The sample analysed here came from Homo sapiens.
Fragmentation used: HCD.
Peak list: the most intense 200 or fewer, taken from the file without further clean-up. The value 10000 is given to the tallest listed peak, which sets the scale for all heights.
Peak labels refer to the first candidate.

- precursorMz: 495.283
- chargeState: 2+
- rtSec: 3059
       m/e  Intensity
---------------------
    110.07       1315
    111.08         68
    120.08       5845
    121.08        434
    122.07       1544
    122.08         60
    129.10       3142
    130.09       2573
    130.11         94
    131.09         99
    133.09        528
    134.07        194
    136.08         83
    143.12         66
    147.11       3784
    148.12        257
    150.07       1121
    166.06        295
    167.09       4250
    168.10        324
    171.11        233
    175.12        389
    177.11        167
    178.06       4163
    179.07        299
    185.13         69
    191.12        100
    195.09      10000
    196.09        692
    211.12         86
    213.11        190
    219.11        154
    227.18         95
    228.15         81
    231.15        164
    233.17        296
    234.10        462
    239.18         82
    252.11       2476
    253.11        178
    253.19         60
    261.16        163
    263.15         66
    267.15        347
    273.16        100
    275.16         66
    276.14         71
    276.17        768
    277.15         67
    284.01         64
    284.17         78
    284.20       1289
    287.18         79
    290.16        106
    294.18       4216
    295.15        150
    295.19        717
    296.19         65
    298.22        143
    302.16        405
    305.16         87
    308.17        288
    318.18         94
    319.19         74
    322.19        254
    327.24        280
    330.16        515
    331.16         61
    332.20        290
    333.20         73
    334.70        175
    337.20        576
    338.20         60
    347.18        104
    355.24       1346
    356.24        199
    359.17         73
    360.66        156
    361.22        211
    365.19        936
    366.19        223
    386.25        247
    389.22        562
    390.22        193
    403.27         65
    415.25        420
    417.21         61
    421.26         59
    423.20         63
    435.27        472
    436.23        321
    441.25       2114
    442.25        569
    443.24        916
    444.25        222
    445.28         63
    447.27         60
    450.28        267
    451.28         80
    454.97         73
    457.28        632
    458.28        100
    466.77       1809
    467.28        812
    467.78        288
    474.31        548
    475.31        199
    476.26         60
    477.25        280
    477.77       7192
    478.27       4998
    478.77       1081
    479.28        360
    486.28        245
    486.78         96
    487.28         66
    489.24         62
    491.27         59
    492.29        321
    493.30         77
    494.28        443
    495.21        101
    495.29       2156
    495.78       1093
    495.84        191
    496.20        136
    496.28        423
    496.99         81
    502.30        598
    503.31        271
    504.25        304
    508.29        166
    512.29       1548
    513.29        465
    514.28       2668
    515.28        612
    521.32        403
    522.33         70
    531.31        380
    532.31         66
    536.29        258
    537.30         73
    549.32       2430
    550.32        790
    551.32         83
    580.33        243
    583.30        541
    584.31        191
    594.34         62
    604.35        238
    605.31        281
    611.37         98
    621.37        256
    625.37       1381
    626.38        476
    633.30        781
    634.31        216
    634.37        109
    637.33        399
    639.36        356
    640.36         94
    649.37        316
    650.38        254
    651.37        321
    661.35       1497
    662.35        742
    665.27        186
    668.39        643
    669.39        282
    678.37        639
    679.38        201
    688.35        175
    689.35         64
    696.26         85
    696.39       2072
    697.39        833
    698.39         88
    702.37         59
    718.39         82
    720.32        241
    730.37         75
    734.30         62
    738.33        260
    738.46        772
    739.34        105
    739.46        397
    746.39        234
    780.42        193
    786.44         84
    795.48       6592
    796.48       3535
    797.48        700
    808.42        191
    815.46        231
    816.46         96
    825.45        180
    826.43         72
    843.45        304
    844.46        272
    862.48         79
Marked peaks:
110.07	imm H
111.08	imm H iso1
120.08	imm F
121.08	imm F iso1
129.10	y1-H2O
130.09	y1-NH3
130.11	y1-H2O iso1
131.09	y1-NH3 iso1
143.12	GL-CO internal
147.11	y1
148.12	y1 iso1
167.09	a2
168.10	a2 iso1
171.11	GL internal
185.13	LA internal
191.12	AF-CO internal
195.09	b2
196.09	b2 iso1
219.11	AF internal
227.18	LL internal
234.10	b3-H2O
252.11	b3
253.11	b3 iso1
267.15	FF-CO internal
275.16	b6(2+)
276.17	y2-H2O
277.15	y2-NH3
284.20	GLL internal
294.18	y2
295.15	FF internal
295.19	y2 iso1
296.19	y2 iso2
298.22	LLA internal
308.17	HGL internal
332.20	LAF internal
333.20	LAF internal iso1
337.20	a4
338.20	a4 iso1
347.18	b4-H2O
355.24	GLLA internal
356.24	GLLA internal iso1
365.19	b4
421.26	HGLL internal
441.25	y3
442.25	y3 iso1
445.28	LLAF internal
466.77	y8(2+)
467.28	y8(2+) iso1
467.78	y8(2+) iso2
486.28	parent-H2O(2+)
494.28	y4-H2O
512.29	y4
513.29	y4 iso1
521.32	a6
522.33	a6 iso1
531.31	b6-H2O
532.31	b6-H2O iso1
549.32	b6
550.32	b6 iso1
551.32	b6 iso2
625.37	y5
626.38	y5 iso1
668.39	a7
669.39	a7 iso1
678.37	b7-H2O
679.38	b7-H2O iso1
696.39	b7
697.39	b7 iso1
698.39	b7 iso2
738.46	y6
739.46	y6 iso1
795.48	y7
796.48	y7 iso1
797.48	y7 iso2
815.46	a8
816.46	a8 iso1
825.45	b8-H2O
843.45	b8
844.46	b8 iso1
Suggested sequence: GHGLLAFFK
Confidence: 99%
Modified residues: none | Explained intensity: 61% | Bond coverage: 8 of 8 | Protein match: Calpain-5 (CAPN5, O15484) | Protein positions: 265-273 | Residues the ladder does not order: none